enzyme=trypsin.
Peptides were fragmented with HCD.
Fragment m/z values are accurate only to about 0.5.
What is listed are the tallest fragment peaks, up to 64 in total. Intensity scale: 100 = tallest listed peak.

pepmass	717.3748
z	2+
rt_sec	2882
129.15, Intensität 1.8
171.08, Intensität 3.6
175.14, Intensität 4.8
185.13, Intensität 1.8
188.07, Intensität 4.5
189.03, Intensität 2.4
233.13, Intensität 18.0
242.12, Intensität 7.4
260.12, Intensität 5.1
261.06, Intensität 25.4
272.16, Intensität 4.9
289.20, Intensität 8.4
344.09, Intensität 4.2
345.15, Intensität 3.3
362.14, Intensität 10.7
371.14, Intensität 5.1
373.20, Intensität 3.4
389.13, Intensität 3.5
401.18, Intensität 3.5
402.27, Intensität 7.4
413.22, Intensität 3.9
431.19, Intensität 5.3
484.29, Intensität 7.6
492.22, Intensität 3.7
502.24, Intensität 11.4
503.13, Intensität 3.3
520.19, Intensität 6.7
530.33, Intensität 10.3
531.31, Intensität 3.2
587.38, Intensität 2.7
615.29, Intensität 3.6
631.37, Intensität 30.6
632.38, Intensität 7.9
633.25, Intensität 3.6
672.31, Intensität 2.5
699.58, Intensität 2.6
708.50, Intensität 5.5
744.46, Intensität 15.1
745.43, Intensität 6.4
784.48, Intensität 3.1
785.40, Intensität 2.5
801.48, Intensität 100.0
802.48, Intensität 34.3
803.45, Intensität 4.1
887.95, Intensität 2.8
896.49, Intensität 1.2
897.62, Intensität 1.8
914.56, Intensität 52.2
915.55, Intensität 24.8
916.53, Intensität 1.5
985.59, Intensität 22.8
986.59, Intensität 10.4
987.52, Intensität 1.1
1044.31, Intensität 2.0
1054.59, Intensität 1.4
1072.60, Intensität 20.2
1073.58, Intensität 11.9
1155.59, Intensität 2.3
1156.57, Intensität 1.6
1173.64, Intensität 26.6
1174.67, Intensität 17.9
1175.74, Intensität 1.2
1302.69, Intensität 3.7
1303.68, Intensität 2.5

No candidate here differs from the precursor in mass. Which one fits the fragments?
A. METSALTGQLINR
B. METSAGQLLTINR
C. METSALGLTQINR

C, namely METSALGLTQINR.

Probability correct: 0.99
Peak annotations:
801.48 → y7
914.56 → y8
802.48 → y7 isotope
631.37 → y5
1173.64 → y11
261.06 → b2
915.55 → y8 isotope
985.59 → y9
1072.60 → y10
233.13 → a2
1174.67 → y11 isotope
744.46 → y6
1073.58 → y10 isotope
502.24 → b5-H2O
362.14 → b3
986.59 → y9 isotope
530.33 → y4
289.20 → y2
632.38 → y5 isotope
484.29 → y9-H2O++
402.27 → y3
520.19 → b5
745.43 → y6 isotope
708.50 → precursor-H2O++
431.19 → b4-H2O
272.16 → y2-NH3
175.14 → y1
344.09 → b3-H2O
803.45 → b8
492.22 → a5
1302.69 → y12
615.29 → b6-H2O
401.18 → y7++
503.13 → b5-H2O isotope
531.31 → y4 isotope
784.48 → y7-NH3
587.38 → y11++
1303.68 → y12 isotope
672.31 → b7-H2O
1155.59 → y11-H2O
1054.59 → y10-H2O